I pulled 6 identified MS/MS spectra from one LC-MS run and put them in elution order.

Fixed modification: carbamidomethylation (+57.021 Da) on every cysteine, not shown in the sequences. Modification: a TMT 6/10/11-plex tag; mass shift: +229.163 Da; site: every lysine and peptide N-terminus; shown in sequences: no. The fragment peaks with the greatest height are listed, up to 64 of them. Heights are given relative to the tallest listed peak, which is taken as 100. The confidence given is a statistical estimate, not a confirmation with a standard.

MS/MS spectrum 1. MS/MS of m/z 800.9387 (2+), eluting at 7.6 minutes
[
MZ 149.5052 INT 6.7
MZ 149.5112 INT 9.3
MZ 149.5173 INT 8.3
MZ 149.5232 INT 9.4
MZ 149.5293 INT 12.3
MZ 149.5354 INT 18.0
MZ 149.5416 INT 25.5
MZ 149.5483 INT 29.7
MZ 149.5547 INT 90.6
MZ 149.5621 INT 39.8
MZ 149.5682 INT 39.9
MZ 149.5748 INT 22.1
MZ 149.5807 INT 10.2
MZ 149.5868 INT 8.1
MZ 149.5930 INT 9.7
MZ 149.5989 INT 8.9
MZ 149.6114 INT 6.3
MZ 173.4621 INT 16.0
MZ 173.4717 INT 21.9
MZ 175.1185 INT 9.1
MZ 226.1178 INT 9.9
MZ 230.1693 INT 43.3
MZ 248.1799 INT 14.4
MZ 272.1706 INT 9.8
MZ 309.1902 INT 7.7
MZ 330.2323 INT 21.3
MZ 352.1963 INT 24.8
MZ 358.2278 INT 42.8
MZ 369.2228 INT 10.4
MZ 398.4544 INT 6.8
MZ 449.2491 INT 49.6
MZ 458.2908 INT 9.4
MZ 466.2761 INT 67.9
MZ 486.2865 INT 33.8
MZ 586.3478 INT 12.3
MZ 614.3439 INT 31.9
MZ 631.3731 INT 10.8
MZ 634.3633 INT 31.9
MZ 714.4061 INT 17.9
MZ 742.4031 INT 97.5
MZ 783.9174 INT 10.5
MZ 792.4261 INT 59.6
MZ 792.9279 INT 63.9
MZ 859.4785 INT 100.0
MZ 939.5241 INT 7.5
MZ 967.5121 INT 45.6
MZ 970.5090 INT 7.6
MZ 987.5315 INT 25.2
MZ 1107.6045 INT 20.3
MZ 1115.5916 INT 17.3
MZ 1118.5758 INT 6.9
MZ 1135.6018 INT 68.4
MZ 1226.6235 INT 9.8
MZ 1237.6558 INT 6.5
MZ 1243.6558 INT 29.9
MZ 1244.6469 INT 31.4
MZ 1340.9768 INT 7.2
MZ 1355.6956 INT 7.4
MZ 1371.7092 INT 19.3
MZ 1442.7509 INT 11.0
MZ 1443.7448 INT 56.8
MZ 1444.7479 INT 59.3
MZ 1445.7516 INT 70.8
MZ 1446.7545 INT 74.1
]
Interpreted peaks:
175.1185  y1
272.1706  y2
369.2228  y3
466.2761  y4
634.3633  y6
859.4785  y8
987.5315  y9
1115.5916  y10
1243.6558  y11
358.2278  b1
486.2865  b2
614.3439  b3
742.4031  b4
967.5121  b6
1135.6018  b8
352.1963  y3-17
449.2491  y4-17
970.5090  y9-17
1226.6235  y11-17
1118.5758  b8-17
330.2323  a1
458.2908  a2
586.3478  a3
714.4061  a4
939.5241  a6
1107.6045  a8
792.4261  precursor-17^2+
226.1178  internal QP
230.1693  tag ion
792.9279  precursor-17^2+ iso1
Proposed peptide: QQQQPQPAPPPR - 0.99
Precursor error: -3.5 ppm; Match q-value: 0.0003

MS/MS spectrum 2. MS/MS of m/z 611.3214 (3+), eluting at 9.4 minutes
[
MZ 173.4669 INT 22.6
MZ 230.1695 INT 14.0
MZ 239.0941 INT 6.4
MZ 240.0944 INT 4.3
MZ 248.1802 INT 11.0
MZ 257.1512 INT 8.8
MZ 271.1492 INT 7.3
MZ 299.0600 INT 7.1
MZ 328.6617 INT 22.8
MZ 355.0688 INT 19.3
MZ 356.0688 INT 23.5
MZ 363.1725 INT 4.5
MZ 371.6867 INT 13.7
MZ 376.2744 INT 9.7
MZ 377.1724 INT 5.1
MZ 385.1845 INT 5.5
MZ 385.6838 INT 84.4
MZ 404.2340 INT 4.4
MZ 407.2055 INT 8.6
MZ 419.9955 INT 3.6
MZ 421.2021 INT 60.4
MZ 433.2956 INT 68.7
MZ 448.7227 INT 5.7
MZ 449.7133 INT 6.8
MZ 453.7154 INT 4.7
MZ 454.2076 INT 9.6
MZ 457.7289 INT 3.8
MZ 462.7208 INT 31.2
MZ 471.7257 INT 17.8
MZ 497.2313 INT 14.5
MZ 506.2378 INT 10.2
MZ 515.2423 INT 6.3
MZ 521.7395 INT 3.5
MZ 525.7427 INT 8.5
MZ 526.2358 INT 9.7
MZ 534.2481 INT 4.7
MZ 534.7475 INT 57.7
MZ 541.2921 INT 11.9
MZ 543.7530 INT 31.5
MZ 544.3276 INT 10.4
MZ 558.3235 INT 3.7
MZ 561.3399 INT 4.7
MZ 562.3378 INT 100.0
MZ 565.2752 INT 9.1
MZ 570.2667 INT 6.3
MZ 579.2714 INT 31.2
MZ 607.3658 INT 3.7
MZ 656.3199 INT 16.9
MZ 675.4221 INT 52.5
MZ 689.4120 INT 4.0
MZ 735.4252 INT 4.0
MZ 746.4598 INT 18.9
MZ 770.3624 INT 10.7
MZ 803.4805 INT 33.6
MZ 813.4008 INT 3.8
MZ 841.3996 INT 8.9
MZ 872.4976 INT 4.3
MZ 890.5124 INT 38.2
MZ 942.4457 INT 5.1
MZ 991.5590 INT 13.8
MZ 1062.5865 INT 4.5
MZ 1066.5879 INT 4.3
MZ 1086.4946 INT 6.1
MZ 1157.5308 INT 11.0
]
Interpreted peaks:
376.2744  y1
433.2956  y2
562.3378  y3
675.4221  y4
746.4598  y5
803.4805  y6
890.5124  y7
991.5590  y8
1062.5865  y9
404.2340  b2
541.2921  b3
271.1492  b3^2+
656.3199  b4
328.6617  b4^2+
770.3624  b5
385.6838  b5^2+
841.3996  b6
421.2021  b6^2+
942.4457  b7
471.7257  b7^2+
515.2423  b8^2+
1086.4946  b9
543.7530  b9^2+
1157.5308  b10
579.2714  b10^2+
544.3276  y3-18
872.4976  y7-18
377.1724  b5-17^2+
462.7208  b7-18^2+
506.2378  b8-18^2+
534.7475  b9-18^2+
570.2667  b10-18^2+
813.4008  a6
230.1695  tag ion
Proposed peptide: SSHDNATSGAIEGK - 0.99
Precursor error: -2.9 ppm; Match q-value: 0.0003

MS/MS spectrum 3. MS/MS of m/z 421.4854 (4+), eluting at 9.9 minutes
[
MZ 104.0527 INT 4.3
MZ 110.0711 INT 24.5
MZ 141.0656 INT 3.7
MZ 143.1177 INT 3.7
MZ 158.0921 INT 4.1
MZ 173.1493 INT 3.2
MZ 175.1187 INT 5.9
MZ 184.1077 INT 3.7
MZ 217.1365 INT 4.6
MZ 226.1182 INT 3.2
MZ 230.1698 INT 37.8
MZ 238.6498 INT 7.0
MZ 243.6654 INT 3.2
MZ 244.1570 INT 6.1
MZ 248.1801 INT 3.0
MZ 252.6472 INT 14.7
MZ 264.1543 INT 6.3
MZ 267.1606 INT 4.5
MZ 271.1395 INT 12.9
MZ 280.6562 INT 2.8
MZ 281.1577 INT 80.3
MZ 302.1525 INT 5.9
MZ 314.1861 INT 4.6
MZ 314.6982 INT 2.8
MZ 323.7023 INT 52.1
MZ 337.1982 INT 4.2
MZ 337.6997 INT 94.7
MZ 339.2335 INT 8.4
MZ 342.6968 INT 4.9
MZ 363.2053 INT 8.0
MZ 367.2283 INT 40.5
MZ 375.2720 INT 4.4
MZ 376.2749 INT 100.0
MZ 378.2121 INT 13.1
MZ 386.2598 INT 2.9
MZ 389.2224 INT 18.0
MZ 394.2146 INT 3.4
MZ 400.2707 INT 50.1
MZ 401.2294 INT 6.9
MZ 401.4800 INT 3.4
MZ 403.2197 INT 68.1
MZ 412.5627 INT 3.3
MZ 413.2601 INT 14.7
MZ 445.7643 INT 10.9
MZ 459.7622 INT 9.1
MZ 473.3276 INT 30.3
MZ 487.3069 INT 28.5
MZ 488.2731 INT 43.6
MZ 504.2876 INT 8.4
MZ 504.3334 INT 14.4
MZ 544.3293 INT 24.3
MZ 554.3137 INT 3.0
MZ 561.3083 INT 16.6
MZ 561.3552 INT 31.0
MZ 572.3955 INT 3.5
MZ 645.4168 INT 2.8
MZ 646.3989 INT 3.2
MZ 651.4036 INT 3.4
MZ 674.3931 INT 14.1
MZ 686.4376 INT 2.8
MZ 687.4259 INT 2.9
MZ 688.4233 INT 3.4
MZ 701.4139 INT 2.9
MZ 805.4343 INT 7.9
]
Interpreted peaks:
376.2749  y1
504.3334  y2
561.3552  y3
367.2283  b1
504.2876  b2
252.6472  b2^2+
561.3083  b3
281.1577  b3^2+
674.3931  b4
337.6997  b4^2+
805.4343  b5
403.2197  b5^2+
459.7622  b6^2+
488.2731  b7^2+
487.3069  y2-17
244.1570  y2-17^2+
544.3293  y3-17
701.4139  y5-64
394.2146  b5-18^2+
339.2335  a1
646.3989  a4
302.1525  internal GIM
104.0527  imm(M)
110.0711  imm(H)
230.1698  tag ion
Proposed peptide: HHGIMIGM[+15.9949]GQK - 0.99
Precursor error: -2.2 ppm; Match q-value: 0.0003

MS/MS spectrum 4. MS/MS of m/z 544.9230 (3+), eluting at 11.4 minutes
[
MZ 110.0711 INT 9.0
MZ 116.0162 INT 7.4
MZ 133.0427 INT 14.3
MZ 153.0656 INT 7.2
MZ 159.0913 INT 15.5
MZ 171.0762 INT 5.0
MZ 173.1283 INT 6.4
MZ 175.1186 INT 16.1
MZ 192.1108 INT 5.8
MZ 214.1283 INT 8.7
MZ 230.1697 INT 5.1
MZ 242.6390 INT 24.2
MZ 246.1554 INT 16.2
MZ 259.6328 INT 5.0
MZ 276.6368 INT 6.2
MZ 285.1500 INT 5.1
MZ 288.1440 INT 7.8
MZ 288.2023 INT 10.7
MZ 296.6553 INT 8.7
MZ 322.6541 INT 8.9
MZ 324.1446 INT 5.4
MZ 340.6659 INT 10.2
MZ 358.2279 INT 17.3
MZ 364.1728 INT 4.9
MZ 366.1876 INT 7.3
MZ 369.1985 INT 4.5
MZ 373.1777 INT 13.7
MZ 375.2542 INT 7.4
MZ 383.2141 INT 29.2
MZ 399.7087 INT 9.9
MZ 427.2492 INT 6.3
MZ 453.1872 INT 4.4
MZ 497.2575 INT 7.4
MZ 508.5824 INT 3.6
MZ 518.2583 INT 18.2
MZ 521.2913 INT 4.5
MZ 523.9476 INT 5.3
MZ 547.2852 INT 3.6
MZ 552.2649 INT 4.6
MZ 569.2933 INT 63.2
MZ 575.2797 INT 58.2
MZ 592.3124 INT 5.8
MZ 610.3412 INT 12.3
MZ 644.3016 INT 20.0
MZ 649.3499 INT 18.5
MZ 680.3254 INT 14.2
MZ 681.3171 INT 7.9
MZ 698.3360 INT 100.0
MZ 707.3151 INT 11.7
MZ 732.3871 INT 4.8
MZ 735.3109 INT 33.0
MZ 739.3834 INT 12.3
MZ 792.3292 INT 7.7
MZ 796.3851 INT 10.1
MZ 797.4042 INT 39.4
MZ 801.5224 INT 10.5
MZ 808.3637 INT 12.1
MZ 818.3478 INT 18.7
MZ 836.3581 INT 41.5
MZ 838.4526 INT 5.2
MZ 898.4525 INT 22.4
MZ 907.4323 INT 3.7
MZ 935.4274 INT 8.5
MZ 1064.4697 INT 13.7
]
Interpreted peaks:
175.1186  y1
246.1554  y2
383.2141  y3
192.1108  y3^2+
569.2933  y4
285.1500  y4^2+
698.3360  y5
797.4042  y6
898.4525  y7
358.2279  b1
518.2583  b2
575.2797  b3
735.3109  b4
836.3581  b5
935.4274  b6
1064.4697  b7
366.1876  y3-17
552.2649  y4-17
276.6368  y4-17^2+
680.3254  y5-18
340.6659  y5-18^2+
818.3478  b5-18
547.2852  a3
707.3151  a4
808.3637  a5
907.4323  a6
324.1446  internal WH
453.1872  internal EWH
110.0711  imm(H)
133.0427  imm(C(cam))
159.0913  imm(W)
230.1697  tag ion
Proposed peptide: QCGCTVEWHAR - 0.99
Precursor error: -1.7 ppm; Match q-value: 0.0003
Likely interfering peptide: QYAGM[+15.9949]VELQHGR [z=3] - y3 369.1985, y4 497.2575, b2 521.2913, y5 610.3412, b4 649.3499, y6 739.3834, b5 796.3851, y7 838.4526

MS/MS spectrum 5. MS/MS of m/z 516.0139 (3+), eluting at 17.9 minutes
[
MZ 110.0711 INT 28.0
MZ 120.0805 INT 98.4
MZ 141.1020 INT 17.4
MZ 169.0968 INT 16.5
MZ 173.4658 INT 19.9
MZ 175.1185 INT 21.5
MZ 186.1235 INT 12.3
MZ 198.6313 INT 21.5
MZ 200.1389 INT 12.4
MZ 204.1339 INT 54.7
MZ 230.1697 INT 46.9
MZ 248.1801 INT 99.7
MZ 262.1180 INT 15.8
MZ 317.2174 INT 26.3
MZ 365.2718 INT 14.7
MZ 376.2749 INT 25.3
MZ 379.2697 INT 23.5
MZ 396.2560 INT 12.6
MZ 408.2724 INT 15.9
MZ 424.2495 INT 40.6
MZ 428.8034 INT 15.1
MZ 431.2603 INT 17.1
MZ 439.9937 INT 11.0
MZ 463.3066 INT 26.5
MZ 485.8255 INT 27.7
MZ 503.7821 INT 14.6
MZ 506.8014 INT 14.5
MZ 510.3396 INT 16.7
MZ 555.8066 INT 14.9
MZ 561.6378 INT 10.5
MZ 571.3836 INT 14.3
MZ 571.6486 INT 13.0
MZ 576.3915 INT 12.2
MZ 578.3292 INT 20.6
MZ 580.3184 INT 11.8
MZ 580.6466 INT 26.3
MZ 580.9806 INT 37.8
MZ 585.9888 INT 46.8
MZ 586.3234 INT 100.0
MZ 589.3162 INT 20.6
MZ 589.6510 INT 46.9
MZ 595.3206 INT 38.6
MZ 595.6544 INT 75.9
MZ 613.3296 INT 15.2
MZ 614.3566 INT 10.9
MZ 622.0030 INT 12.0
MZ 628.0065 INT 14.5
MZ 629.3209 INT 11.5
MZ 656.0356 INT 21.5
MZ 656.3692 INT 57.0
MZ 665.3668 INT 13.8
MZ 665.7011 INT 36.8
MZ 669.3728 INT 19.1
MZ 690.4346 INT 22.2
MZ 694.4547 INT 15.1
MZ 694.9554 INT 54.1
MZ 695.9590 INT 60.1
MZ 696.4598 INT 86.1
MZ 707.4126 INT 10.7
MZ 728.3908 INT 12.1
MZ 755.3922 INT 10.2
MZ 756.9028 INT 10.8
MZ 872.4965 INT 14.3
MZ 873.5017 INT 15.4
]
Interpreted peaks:
376.2749  y1
463.3066  y2
576.3915  y3
690.4346  y4
379.2697  b3^2+
428.8034  b4^2+
485.8255  b5^2+
510.3396  precursor-17^3+
230.1697  tag ion
Proposed peptide: KGLVNLSK - 0.90
Precursor error: -1.5 ppm; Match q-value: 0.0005

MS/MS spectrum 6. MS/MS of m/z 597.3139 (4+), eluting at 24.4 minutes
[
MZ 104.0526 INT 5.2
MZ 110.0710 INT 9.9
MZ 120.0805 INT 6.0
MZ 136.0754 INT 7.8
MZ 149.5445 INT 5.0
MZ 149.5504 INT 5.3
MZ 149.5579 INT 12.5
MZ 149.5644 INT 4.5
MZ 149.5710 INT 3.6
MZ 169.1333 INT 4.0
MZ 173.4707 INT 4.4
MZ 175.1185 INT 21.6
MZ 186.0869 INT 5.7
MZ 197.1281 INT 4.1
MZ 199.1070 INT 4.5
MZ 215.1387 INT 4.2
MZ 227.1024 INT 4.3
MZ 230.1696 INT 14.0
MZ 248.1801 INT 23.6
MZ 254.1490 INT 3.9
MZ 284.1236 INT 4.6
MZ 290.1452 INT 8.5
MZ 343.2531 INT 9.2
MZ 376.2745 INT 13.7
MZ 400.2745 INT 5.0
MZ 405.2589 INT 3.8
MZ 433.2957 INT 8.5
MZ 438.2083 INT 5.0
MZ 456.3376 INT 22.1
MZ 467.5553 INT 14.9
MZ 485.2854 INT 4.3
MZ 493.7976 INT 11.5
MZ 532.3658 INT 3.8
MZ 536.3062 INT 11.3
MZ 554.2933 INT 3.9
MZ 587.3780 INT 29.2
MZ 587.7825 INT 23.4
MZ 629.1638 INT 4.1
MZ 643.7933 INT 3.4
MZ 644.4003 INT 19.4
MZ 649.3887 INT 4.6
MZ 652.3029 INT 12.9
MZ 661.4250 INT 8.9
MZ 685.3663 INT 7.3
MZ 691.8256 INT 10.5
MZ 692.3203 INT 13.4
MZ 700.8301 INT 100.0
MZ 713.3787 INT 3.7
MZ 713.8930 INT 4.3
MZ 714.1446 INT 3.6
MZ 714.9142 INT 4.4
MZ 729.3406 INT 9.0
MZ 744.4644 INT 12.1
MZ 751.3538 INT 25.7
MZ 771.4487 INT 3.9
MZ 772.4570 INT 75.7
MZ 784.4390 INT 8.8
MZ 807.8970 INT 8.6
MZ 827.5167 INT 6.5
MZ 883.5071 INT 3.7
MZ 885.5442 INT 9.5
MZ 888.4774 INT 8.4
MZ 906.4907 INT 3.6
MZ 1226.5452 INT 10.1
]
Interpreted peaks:
175.1185  y1
290.1452  y2
438.2083  y6^2+
587.7825  y9^2+
652.3029  y10^2+
700.8301  y11^2+
467.5553  y11^3+
751.3538  y12^2+
807.8970  y13^2+
343.2531  b1
456.3376  b2
587.3780  b3
644.4003  b4
772.4570  b5
885.5442  b6
643.7933  y10-17^2+
691.8256  y11-18^2+
692.3203  y11-17^2+
744.4644  a5
186.0869  internal GQ
197.1281  internal IT-18
199.1070  internal TP
215.1387  internal IT
227.1024  internal PE
284.1236  internal PEG
104.0526  imm(M)
110.0710  imm(H)
136.0754  imm(Y)
230.1696  tag ion
Proposed peptide: ILMGQITPEGIEHYREDR - 0.99
Precursor error: -2.0 ppm; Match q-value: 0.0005

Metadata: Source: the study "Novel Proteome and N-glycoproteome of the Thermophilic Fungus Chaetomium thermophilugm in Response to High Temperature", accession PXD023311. The sample originates from Thermochaetoides thermophila. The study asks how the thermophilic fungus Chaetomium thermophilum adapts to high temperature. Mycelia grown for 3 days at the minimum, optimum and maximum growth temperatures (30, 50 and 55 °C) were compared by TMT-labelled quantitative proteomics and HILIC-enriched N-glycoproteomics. The sample: strain: CGMCC 3.17990; material: mycelium; medium: CCM medium; time: 3 days growth; temperature: 30, 50 and 55 °C mixed in one TMT set; fraction: 18. The protease used was trypsin. Spectra were acquired by HCD fragmentation; the instrument was Q Exactive Plus.